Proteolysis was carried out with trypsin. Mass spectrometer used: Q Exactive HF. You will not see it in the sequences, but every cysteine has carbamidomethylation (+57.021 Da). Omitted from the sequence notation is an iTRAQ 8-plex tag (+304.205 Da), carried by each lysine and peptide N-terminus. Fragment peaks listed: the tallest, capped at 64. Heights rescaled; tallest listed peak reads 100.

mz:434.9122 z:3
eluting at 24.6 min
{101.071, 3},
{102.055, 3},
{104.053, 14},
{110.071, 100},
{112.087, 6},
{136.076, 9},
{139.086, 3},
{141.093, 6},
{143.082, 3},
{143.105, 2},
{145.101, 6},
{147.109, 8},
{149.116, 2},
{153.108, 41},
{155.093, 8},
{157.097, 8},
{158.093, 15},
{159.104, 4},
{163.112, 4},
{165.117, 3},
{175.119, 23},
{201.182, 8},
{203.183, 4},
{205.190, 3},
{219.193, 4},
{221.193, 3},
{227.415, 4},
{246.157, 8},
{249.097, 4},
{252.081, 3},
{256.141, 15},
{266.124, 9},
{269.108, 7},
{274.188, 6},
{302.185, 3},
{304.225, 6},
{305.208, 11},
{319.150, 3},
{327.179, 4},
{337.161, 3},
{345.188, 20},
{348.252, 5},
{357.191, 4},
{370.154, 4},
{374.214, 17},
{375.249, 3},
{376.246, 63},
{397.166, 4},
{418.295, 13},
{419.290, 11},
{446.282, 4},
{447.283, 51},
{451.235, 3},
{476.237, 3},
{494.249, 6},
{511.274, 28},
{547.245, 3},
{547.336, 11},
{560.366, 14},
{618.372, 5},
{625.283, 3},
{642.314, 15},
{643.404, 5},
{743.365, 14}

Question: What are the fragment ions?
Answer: 101.071 immonium Q, 104.053 immonium M, 110.071 immonium H, 112.087 immonium R-NH3, 158.093 y(1)-NH3, 175.119 y(1), 246.157 y(2), 256.141 y(4) 2+, 266.124 int(HQ), 269.108 int(MH), 337.161 int(HQA), 348.252 a(1), 357.191 y(3)-NH3, 370.154 int(TMH), 374.214 y(3), 376.246 b(1), 397.166 int(MHQ), 419.290 a(2), 447.283 b(2), 494.249 y(4)-NH3, 511.274 y(4), 560.366 b(3), 625.283 y(5)-NH3, 642.314 y(5), 643.404 b(4)-H2O, 743.365 y(6)

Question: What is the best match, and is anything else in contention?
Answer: AALTMHQAR
Certainty: firm, 99%
Could also be: -